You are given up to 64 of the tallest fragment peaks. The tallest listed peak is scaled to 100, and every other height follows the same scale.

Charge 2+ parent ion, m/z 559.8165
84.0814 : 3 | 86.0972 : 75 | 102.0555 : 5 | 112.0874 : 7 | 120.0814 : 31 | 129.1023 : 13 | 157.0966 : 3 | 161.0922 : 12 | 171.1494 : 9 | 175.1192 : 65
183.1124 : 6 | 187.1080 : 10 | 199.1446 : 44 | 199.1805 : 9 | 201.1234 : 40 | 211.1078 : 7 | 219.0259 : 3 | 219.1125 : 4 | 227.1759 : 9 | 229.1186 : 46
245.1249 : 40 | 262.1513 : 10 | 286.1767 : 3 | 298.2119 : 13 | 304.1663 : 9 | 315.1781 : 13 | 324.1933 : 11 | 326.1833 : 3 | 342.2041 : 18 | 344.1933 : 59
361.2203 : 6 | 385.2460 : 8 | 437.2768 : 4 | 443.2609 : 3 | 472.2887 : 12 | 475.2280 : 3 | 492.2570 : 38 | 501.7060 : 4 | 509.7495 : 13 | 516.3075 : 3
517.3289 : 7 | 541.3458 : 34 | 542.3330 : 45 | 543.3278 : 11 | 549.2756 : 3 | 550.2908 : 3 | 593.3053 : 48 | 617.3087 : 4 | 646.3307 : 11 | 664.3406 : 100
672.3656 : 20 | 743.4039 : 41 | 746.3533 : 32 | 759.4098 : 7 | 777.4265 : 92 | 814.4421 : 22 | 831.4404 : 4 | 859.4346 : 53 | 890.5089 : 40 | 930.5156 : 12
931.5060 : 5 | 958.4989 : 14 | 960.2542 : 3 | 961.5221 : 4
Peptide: EVILATPYGR
ID confidence: very high, 99%
Elemental formula: C51H83N13O15 | Calculated monoisotopic mass: 1117.6132 Da | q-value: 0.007 | Protein's organism: Homo sapiens | Observed mass: 1117.618 Da | Order not shown by the fragments: E1-V2, P7-G9
Ion assignments: immonium L/I (86.10), a(1) (102.06), immonium R-NH3 (112.09), y(1) (175.12), internal IL-CO (199.18), a(2) (201.12), b(2)-H2O (211.11), internal IL (227.18), b(2) (229.12), internal LAT (286.18), internal ILA (298.21), b(3)-H2O (324.19), b(3) (342.20), b(4)-H2O (437.28), y(4)-NH3 (475.23), y(4) (492.26), y(5) (593.31), y(6)-H2O (646.33), y(6) (664.34), y(7)-H2O (759.41), y(7) (777.43), y(8) (890.51)

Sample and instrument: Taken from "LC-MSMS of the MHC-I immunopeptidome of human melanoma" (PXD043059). In terms of species, the sample is from Homo sapiens. A protease was not used on the sample before the peptides were measured. Source instrument: orbitrap.